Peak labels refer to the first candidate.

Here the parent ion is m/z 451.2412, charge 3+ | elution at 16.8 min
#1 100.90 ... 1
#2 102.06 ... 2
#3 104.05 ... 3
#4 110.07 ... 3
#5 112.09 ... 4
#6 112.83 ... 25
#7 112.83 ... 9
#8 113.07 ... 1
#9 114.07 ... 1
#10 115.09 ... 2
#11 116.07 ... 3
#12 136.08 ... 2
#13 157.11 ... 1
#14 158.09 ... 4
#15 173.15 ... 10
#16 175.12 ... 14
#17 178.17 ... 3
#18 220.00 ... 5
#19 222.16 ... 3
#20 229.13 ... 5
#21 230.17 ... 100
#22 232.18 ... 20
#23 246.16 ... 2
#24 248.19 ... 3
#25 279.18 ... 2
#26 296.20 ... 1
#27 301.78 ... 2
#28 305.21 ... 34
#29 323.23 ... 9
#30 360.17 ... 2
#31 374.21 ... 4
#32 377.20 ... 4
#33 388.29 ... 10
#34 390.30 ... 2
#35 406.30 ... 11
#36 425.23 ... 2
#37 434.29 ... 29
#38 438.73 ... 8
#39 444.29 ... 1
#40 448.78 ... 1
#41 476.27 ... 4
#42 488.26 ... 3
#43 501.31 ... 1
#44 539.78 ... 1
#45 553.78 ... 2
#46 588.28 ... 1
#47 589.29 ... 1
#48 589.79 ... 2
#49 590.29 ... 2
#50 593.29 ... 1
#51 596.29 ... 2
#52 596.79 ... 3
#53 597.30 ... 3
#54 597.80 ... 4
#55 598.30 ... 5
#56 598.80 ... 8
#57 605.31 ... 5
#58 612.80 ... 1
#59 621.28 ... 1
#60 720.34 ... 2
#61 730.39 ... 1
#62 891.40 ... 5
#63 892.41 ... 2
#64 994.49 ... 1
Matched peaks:
- 175.12: y_1 +R
- 246.16: y_2 +A
- 377.20: y_3 +M
- 476.27: y_4 +V
- 605.31: y_5 +E
- 720.34: y_6 +D
- 891.40: y_8 +GN
- 374.21: b_4²⁺
- 438.73: b_5²⁺ +E
- 488.26: b_6²⁺ +V
- 553.78: b_7²⁺ +M
- 157.11: y_1-H2O
- 158.09: y_1-NH3
- 229.13: y_2-NH3
- 360.17: y_3-NH3
- 588.28: y_5-NH3
- 501.31: b_2-NH3
- 730.39: b_4-NH3
- 102.06: E immonium
- 104.05: M immonium
- 112.09: R-NH3 immonium
- 305.21: tag ion
Interpretation: [TMTpro]-RGNDEVMAR (99%)
Chemical formula: C48[13C]7H95N17[15N]2O18S
Calculated mass: 1350.6999 Da
Intensity explained: 27%
Backbone bonds with an ion: 7 of 8
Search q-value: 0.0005
Order taken from the database: G2-N3

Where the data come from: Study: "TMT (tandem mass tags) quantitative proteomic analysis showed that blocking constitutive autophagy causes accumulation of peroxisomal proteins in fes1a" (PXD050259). The sample under study is from Arabidopsis thaliana. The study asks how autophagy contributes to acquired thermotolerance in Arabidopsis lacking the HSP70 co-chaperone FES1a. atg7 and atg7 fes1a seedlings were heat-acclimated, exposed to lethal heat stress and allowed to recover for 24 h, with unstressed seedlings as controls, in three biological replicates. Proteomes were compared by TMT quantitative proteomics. The enzyme used for digestion was trypsin. Peptides were fragmented with HCD and the spectra were recorded on Q Exactive HF.